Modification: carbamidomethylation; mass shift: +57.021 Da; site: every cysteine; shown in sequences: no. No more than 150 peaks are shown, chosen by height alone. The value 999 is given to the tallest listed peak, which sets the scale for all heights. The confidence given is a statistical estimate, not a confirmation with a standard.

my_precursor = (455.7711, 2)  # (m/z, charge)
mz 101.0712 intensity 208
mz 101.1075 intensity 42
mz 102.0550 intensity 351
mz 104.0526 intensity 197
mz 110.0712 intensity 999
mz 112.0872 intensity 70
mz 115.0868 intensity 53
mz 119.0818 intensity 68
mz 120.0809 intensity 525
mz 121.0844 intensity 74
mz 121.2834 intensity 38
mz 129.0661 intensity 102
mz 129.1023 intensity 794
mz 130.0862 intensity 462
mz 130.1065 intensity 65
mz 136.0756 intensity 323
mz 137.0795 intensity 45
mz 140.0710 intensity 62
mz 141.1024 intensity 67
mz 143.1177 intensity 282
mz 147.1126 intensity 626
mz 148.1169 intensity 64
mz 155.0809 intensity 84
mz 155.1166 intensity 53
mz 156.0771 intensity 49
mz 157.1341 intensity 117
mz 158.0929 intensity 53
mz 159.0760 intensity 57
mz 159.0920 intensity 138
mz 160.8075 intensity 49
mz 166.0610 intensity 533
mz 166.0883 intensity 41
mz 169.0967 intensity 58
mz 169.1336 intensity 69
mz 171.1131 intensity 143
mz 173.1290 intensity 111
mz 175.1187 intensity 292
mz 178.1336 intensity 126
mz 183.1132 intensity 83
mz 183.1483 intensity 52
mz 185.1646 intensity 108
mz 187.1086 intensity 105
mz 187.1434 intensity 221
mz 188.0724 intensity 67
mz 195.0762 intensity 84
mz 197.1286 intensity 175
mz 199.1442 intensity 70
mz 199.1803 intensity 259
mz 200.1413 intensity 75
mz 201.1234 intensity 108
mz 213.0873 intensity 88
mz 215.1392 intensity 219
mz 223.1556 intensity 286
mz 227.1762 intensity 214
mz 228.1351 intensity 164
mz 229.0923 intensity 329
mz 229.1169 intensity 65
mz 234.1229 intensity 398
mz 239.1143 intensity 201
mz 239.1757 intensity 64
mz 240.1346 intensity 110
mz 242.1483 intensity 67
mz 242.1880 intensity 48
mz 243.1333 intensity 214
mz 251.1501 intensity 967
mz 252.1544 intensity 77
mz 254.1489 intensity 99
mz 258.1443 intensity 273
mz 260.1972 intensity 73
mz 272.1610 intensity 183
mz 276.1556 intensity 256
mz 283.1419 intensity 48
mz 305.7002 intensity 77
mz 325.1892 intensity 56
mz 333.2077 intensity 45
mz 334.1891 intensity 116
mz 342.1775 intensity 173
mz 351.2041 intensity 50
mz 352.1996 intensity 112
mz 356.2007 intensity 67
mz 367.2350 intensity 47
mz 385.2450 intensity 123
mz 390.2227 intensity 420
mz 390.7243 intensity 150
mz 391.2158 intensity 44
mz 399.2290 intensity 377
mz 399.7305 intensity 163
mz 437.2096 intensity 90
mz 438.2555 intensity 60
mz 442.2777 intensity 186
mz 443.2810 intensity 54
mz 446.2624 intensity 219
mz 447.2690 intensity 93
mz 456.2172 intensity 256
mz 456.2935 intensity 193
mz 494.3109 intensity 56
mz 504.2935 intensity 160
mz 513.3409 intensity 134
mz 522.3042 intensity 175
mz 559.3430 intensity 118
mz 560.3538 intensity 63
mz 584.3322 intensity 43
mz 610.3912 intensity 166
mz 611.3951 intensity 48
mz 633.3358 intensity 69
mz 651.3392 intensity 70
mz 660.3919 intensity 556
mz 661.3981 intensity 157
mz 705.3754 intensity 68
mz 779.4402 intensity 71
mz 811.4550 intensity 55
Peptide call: LHTIGIEK
Chance of being right: 0.99
Formula: C41H71N11O12 | Monoisotopic mass: 909.5284 Da | Precursor error: -0.8 ppm | Backbone bonds with an ion: 7 of 7 | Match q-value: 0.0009 | Source protein: DUF1254 domain-containing protein (Rmet_4999, Q1LDB5) | Organism: Cupriavidus metallidurans | Precursor neutral mass: 909.528 Da | Termini: one end was not made by the enzyme | Order not fixed by the main ion series: none
Fragment assignments: 101.1075 imm. K | 102.0550 imm. E | 110.0712 imm. H | 129.1023 y1-H2O | 130.0862 y1-NH3 | 130.1065 y1-H2O 13C | 147.1126 y1 | 148.1169 y1 13C | 223.1556 a2 | 251.1501 b2 | 252.1544 b2 13C | 254.1489 TIG-H2O internal | 258.1443 y2-H2O | 272.1610 TIG internal | 276.1556 y2 | 334.1891 b3-H2O | 352.1996 b3 | 385.2450 TIGI internal | 390.2227 y7-H2O^2 | 390.7243 y7-H2O^2 13C | 399.2290 y7^2 | 399.7305 y7^2 13C | 446.2624 y4 | 447.2690 y4 13C | 494.3109 a5 | 504.2935 b5-H2O | 522.3042 b5 | 559.3430 y5 | 660.3919 y6 | 661.3981 y6 13C | 779.4402 y7-H2O

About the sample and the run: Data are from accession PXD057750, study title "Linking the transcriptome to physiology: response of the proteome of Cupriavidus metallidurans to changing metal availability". The sample derives from Cupriavidus metallidurans CH34. Experimental condition: medium: Tris-buffered mineral salt medium with sodium gluconate. Enzyme: trypsin. MS/MS on Orbitrap Exploris 480, fragmentation by HCD.